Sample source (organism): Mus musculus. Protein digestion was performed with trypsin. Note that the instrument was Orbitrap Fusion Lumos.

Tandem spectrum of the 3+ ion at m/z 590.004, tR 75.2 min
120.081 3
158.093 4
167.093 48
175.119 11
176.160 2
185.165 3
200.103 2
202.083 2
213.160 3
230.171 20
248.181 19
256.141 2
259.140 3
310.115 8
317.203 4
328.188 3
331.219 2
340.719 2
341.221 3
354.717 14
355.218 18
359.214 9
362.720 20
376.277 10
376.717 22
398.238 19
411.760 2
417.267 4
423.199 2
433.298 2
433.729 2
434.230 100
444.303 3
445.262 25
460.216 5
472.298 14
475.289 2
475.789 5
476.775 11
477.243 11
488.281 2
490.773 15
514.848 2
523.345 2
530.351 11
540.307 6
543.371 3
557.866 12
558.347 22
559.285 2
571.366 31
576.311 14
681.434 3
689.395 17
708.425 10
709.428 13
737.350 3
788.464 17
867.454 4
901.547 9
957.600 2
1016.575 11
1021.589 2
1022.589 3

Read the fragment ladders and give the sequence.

Since the precursor at m/z 590.004 has charge 3+, its neutral mass is 1766.990 Da.

We read the y series from the C-terminus, starting from water plus a proton (19.018):
y1 175.119: +156.101 = R
y 477.243: +302.124 = an open gap
y 576.311: +99.068 = V
y 689.395: +113.084 = L/I
y 788.464: +99.069 = V
y 901.547: +113.083 = L/I
y 1016.575: +115.028 = D
From the last y ion to the intact peptide (MH+): 751.42 = an open gap

b series, read from the N-terminus, starting from a proton (1.007):
b1 317.203: +316.196 = S with the terminal +229.16
b2 445.262: +128.059 = Q
b3 558.347: +113.085 = L/I
b 867.454: +309.107 = an open gap

b 558.347 plus y 1016.575 differs from the neutral mass plus two protons by 194.08 = H(+57.02)

These steps get as far as [+229.1629]-SQLH[+57.0215]DLVLV[gap 302.124]R, leaving the gaps open. Read L as L or I.

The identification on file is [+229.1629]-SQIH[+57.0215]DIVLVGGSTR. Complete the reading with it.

Gap 302.124 -> GGST (302.123)
Total: 1766.984 Da calculated, 1766.990 Da from the precursor.

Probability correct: 90%
Peak identities: 175.12: y1, 477.24: y5, 576.31: y6, 689.40: y7, 788.46: y8, 901.55: y9, 1016.58: y10, 317.20: b1, 445.26: b2, 558.35: b3, 376.72: b4^2+, 867.45: b5, 434.23: b5^2+, 490.77: b6^2+, 540.31: b7^2+, 158.09: y1-17, 259.14: y2-17, 460.22: y5-17, 559.29: y6-17, 417.27: a2, 530.35: a3, 185.17: int. IV-28, 202.08: int. GGS, 213.16: int. IV, 310.12: int. H[+57.0215]D, 328.19: int. DIV, 423.20: int. IH[+57.0215]D, 230.17: tag ion